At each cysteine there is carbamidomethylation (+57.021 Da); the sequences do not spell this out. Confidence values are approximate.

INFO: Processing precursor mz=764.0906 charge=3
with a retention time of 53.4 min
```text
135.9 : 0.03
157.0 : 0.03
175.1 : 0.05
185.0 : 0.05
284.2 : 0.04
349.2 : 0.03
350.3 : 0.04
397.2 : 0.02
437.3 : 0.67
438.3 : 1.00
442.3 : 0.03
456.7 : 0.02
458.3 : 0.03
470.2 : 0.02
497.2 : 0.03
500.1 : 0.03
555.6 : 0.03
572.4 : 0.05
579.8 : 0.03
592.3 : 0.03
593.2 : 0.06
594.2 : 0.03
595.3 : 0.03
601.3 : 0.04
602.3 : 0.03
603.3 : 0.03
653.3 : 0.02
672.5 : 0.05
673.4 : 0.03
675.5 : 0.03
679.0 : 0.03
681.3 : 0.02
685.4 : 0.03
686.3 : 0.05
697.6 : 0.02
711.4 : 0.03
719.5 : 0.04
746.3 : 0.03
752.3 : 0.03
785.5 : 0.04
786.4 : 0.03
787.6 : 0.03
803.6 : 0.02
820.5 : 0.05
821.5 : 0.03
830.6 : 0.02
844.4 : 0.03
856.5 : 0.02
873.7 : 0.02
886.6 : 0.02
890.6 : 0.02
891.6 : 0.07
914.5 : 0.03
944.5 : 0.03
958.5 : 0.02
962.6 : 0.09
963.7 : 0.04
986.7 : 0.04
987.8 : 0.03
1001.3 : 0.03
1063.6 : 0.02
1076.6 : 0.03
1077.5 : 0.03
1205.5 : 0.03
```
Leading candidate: ALVIGGGIANFTDVAATFNGIIR
Confidence in the match: high, 99%
Calculated monoisotopic mass: 2289.2481 Da
Intensity explained: 34%
Neutral mass: 2289.250 Da
Residues the ladder does not order: A1-L2, G7-V14, G20-I22
Assigned peaks:
  437.3 b5-17
  962.6 y9
  891.6 y8
  820.5 y7
  185.0 b2
  572.4 y5
  175.1 y1
  963.7 y9+i
  284.2 b3
  719.5 y6
  821.5 y7+i
  458.3 y4
  890.6 y17^2
  397.2 b4

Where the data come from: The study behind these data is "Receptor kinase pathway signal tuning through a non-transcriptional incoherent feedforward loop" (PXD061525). The sample was obtained from Arabidopsis thaliana. The sample: treatment: CLE45 peptide; material: roots; dose: 20 nM; time: 3 h treatment; extract: anti-GFP immunoprecipitate, gel lane 15-250 kDa. Digestion enzyme: trypsin. Acquisition was done on Orbitrap Fusion. Low-resolution MS/MS; allow 0.5 m/z on fragment masses.